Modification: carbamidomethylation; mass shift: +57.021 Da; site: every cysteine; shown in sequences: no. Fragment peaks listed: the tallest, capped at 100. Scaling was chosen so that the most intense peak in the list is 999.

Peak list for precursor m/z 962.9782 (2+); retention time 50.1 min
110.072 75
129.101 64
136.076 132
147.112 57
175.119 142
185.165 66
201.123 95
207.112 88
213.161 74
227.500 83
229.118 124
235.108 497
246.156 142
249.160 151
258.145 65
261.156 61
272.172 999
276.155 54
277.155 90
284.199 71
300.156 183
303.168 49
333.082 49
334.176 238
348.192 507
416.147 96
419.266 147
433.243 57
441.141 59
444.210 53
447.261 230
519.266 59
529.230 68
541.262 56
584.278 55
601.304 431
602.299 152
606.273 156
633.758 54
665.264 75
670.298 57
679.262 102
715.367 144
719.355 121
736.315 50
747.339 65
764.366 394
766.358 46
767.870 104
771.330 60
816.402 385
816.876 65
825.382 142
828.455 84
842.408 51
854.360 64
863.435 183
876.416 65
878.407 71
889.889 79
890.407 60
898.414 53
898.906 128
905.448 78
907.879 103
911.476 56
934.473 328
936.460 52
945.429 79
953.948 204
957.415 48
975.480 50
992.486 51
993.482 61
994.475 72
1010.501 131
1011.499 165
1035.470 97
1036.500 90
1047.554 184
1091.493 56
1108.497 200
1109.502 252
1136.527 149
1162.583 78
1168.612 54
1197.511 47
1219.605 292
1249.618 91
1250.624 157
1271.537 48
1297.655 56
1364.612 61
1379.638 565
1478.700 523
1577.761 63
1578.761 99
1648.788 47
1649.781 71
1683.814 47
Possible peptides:
1. YALVVCGDIAVYPSGNAR (99%)
PTMs: only the fixed ones
Formula: C85H133N23O26S
Precursor error: -4.9 ppm
Cleavages seen: 13 of 17
Protein: Hydroxymethylglutaryl-CoA synthase, mitochondrial (HMGCS2, Q2KIE6)
Species: Bos taurus
Assigned peaks:
175.119,y1+
246.156,y2+
601.304,y6+
764.366,y7+
863.435,y8+
934.473,y9+
1047.554,y10+
1162.583,y11+
1219.605,y12+
1379.638,y13+
1478.700,y14+
1577.761,y15+
235.108,b2+
348.192,b3+
447.261,b4+
878.407,b8+
584.278,y6-NH3+
747.339,y7-NH3+
207.112,a2+
419.266,a4+
284.199,int ALV
300.156,int DIA
334.176,int AVY
136.076,Y immonium
1578.761,y15+ 13C

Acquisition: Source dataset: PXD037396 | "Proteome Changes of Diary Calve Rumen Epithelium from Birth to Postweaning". Species: Bos taurus. The sample: strain: Holstein; material: rumen epithelium. The digesting enzyme was trypsin. Acquisition details: instrument Q Exactive HF, fragmentation HCD.